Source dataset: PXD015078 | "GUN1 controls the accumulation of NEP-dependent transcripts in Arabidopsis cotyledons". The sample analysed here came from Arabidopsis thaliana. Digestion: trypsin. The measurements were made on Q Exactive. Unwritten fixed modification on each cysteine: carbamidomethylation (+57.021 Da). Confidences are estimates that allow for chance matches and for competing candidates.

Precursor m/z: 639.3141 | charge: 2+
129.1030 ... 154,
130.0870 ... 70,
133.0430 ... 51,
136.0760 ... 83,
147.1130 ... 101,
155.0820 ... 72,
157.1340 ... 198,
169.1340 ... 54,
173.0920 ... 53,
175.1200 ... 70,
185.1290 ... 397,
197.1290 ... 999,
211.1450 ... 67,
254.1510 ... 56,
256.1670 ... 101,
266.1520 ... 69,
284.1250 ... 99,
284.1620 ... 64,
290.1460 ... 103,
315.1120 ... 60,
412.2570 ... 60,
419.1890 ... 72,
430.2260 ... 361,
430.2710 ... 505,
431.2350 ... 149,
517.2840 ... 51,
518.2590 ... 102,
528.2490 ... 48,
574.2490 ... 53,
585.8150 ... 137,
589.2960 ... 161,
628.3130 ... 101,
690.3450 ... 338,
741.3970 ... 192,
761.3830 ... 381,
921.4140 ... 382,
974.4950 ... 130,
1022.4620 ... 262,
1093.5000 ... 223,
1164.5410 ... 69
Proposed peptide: LAATCATAVES(+27.99)R (90%)
Mods: formylation on S11; Precursor error: +4.3 ppm; Matched intensity: 45%; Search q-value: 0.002; Source protein: Protein DJ-1 homolog A (DJ1A, Q9FPF0); Protein positions: 135-146; Organism: Arabidopsis thaliana; Observed mass: 1276.614 Da
Labelled peaks: 133.0430 [C(cam) immonium], 155.0820 [int AT-H2O], 157.1340 [a(2)], 173.0920 [int AT], 175.1200 [y(1)], 185.1290 [b(2)], 256.1670 [b(3)], 290.1460 [y(2)], 419.1890 [y(3)], 518.2590 [y(4)], 589.2960 [y(5)], 690.3450 [y(6)], 761.3830 [y(7)], 921.4140 [y(8)], 1022.4620 [y(9)], 1093.5000 [y(10)], 1164.5410 [y(11)]